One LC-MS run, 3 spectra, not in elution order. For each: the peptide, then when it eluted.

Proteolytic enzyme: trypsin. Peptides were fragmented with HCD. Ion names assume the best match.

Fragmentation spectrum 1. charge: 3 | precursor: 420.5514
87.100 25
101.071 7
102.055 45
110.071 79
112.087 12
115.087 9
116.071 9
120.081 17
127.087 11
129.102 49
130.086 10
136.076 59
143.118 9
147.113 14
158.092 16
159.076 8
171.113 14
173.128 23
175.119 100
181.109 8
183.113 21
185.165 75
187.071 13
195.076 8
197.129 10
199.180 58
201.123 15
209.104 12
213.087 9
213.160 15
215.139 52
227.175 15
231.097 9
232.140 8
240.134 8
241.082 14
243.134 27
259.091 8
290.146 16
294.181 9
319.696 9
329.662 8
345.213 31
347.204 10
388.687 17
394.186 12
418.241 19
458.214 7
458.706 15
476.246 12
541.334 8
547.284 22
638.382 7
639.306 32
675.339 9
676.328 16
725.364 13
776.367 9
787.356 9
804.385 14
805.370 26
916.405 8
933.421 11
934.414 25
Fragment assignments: 175.12 is y(1); 347.20 is y(3); 476.25 is y(4); 639.31 is y(5); 776.37 is y(6); 388.69 is y(6)++; 227.18 is b(2); 158.09 is y(1)-NH3; 199.18 is a(2); 102.06 is Imm-E; 110.07 is Imm-H; 112.09 is Imm-R-NH3; 136.08 is Imm-Y
Proposed peptide: ILGEAHYETAR (confidence 99%)
tR = 17.2 min

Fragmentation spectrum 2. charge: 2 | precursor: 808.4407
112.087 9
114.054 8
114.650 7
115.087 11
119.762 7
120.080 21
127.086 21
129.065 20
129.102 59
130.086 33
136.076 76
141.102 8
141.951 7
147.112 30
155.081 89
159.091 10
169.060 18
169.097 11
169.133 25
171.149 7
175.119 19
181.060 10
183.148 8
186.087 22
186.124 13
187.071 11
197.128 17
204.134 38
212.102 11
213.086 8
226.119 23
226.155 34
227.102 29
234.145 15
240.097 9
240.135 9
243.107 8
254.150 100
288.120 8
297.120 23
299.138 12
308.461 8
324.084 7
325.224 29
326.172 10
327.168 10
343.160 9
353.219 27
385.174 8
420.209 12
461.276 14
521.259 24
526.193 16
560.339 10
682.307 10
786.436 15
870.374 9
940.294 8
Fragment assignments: 147.11 is y(1); 204.13 is y(2); 461.28 is y(5); 560.34 is y(6); 786.44 is y(8); 197.13 is b(2); 254.15 is b(3); 353.22 is b(4); 129.10 is y(1)-H2O; 130.09 is y(1)-NH3; 186.12 is y(2)-H2O; 169.13 is a(2); 226.16 is a(3); 325.22 is a(4); 326.17 is PEV internal; 136.08 is Imm-Y
Proposed peptide: VPGVVYTNPEVASVGK (confidence 99%)
tR = 36.1 min

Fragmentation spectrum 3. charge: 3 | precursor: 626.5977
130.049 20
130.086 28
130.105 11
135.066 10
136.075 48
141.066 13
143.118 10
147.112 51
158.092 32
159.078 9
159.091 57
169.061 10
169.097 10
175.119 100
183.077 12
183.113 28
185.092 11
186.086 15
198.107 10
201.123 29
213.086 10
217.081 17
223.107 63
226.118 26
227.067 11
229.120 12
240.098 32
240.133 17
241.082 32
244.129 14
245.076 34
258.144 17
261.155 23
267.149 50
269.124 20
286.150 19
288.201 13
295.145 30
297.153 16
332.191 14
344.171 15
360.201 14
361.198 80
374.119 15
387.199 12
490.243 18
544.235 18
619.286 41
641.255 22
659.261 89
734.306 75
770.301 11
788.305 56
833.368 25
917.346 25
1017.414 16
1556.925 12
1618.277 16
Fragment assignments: 175.12 is y(1); 361.20 is y(2); 490.24 is y(3); 619.29 is y(4); 734.31 is y(5); 286.15 is b(2); 544.24 is b(4); 659.26 is b(5); 788.31 is b(6); 917.35 is b(7); 158.09 is y(1)-NH3; 344.17 is y(2)-NH3; 269.12 is b(2)-NH3; 135.07 is b(2)-NH3++; 641.26 is b(5)-H2O; 387.20 is a(3); 217.08 is ED-CO internal; 227.07 is ED-H2O internal; 245.08 is ED internal; 374.12 is EED internal; 159.09 is Imm-W
Proposed peptide: EREEDEEQVDEEWR (confidence 99%)
tR = 24.9 min